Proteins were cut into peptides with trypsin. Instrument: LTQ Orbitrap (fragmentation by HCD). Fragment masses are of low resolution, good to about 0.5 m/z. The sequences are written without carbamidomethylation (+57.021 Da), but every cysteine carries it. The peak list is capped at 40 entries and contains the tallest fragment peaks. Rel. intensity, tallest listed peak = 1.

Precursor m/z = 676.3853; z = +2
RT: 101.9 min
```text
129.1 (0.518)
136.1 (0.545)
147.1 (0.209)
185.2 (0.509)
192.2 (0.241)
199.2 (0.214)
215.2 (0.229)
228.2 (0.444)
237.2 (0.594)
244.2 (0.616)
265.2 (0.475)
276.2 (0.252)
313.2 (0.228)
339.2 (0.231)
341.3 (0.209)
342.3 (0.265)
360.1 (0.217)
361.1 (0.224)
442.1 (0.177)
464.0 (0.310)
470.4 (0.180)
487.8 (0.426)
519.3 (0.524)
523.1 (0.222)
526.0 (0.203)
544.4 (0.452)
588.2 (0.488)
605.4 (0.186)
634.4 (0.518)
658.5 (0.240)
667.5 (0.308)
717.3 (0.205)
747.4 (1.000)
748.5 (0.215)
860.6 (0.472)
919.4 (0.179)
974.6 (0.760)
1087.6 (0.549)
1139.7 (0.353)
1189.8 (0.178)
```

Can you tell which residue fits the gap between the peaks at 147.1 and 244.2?
A residue mass of 97.1, that of proline (P), matches the observed gap of 97.1.

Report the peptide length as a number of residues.
11 residues.

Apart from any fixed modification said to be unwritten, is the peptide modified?
Negative.

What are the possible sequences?
YTLNLLDFKPK, 99%

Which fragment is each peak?
147.1 y1 | 244.2 y2 | 519.3 y4 | 634.4 y5 | 747.4 y6 | 860.6 y7 | 974.6 y8 | 487.8 y8(2+) | 1087.6 y9 | 544.4 y9(2+) | 265.2 b2 | 605.4 b5 | 129.1 y1-H2O | 360.1 b3-H2O | 237.2 a2 | 667.5 p-H2O(2+) | 748.5 y6 13C